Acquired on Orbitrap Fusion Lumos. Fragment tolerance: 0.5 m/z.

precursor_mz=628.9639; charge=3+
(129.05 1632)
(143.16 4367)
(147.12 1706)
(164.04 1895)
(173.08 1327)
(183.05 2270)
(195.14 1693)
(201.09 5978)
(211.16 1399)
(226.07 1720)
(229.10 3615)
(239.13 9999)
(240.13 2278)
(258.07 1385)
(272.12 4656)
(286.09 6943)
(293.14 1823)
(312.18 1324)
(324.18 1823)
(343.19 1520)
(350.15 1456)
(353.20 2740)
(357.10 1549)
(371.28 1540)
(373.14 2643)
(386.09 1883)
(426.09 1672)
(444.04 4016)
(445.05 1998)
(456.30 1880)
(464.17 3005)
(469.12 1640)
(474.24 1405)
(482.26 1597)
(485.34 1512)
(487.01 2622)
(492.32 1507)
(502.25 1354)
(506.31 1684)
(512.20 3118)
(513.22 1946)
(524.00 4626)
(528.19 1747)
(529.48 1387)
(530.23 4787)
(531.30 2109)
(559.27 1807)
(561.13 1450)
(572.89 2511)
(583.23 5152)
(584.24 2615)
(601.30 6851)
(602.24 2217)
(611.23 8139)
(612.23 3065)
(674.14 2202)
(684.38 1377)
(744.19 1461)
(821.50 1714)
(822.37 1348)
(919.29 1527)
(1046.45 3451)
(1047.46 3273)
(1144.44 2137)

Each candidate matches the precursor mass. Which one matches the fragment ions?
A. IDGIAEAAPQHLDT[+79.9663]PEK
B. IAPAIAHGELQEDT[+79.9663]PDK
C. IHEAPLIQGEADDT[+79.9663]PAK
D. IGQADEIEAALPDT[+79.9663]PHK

Choice A, IDGIAEAAPQHLDT[+79.9663]PEK. Matched b and y fragment ions: 10 for A, 6 for B, 5 for C and 3 for D.

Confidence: 99%
Fragment assignments: {"y1": 147.12, "y3": 373.14, "y7": 919.29, "y9": 1144.44, "y9++": 572.89, "y13++": 744.19, "b2": 229.10, "b3": 286.09, "y1-H2O": 129.05, "y4-H3PO4": 456.30, "y6-H3PO4": 684.38, "y10-H3PO4++": 559.27, "b2-H2O": 211.16, "a2": 201.09, "a3 or y2-H2O": 258.07, "b8++ or a4": 371.28, "y8++ or y9-H3PO4++": 524.00}